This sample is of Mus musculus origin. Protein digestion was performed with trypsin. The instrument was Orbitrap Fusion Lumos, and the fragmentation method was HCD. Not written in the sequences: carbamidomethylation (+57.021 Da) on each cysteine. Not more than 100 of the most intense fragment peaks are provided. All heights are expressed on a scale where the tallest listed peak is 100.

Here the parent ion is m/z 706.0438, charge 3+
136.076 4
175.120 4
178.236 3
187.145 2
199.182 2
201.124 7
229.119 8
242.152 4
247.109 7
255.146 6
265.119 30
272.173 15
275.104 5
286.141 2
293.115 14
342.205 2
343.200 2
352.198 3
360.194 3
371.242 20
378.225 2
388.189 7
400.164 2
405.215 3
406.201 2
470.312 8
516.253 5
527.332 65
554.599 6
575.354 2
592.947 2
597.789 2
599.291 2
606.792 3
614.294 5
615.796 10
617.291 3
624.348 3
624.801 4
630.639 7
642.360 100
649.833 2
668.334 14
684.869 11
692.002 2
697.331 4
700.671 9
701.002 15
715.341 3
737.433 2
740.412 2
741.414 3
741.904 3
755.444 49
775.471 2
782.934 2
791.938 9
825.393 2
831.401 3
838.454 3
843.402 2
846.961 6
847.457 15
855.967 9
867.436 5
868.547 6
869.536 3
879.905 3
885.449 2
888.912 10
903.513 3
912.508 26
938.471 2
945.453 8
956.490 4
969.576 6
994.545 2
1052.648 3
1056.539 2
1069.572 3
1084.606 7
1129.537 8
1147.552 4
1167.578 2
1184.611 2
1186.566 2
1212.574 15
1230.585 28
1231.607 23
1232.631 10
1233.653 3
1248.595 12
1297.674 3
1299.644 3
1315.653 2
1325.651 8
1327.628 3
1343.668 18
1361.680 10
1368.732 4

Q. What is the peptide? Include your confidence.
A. EYLQTLHFDTLLDGVVPR - 99%

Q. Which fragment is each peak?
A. [(175.12, "y1"), (272.17, "y2"), (371.24, "y3"), (470.31, "y4"), (527.33, "y5"), (642.36, "y6"), (755.44, "y7"), (378.23, "y7(2+)"), (969.58, "y9"), (1084.61, "y10"), (1368.73, "y12"), (684.87, "y12(2+)"), (741.41, "y13(2+)"), (791.94, "y14(2+)"), (855.97, "y15(2+)"), (912.51, "y16(2+)"), (293.12, "b2"), (406.20, "b3"), (885.45, "b7"), (1147.55, "b9"), (1248.60, "b10"), (624.80, "b10(2+)"), (1361.68, "b11"), (255.15, "y2-NH3"), (624.35, "y6-H2O"), (737.43, "y7-H2O"), (782.93, "y14-H2O(2+)"), (846.96, "y15-H2O(2+)"), (847.46, "y15-NH3(2+)"), (275.10, "b2-H2O"), (388.19, "b3-H2O"), (516.25, "b4-H2O"), (617.29, "b5-H2O"), (867.44, "b7-H2O"), (1129.54, "b9-H2O"), (1230.59, "b10-H2O"), (615.80, "b10-H2O(2+)"), (1343.67, "b11-H2O"), (265.12, "a2"), (201.12, "internal LD-CO"), (229.12, "internal LD"), (242.15, "internal LQ"), (286.14, "internal LDG"), (342.21, "internal LLD"), (343.20, "internal LQT"), (352.20, "internal TLH"), (400.16, "internal HFD"), (405.22, "internal YLQ"), (136.08, "Imm-Y")]

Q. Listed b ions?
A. b2, b3, b7, b9, b10 and b11.